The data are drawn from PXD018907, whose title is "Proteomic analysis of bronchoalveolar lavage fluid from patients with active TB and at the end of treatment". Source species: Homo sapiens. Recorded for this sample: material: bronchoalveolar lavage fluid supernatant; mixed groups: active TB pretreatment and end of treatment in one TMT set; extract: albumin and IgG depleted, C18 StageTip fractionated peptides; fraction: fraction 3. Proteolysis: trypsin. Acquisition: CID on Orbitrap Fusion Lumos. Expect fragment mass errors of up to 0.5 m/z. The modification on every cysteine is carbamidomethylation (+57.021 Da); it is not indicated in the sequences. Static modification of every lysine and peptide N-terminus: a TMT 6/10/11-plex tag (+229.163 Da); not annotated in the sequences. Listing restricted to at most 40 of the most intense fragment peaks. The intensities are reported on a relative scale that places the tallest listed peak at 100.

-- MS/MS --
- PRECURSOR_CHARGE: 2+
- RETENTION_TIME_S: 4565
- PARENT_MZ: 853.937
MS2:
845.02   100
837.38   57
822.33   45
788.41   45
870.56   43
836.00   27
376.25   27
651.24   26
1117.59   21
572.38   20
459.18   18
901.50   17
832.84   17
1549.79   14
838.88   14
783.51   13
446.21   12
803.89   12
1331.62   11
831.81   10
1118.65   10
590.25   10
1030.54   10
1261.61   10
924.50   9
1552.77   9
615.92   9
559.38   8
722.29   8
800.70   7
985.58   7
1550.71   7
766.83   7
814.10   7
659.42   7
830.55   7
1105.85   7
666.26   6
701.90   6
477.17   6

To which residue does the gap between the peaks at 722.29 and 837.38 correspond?
Measured gap 115.09 versus residue mass 115.03: a match to aspartate (D).

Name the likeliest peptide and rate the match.
TDFEDSPYFK
Confidence in the match: 99%

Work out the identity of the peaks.
precursor-H2O^2 at 845.02; b5 at 837.38; y5 at 870.56; y1 at 376.25; y4 at 783.51; b2 at 446.21; b9 at 1331.62; y8 at 1261.61; b6 at 924.50; b4 at 722.29; y6 at 985.58

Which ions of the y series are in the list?
y1, y4, y5, y6 and y8.

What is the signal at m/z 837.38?
m/z 837.38 is b5: the first 5 residues (TDFED), charge 1+.

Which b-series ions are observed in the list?
b2, b4, b5, b6 and b9.

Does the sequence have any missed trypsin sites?
Zero.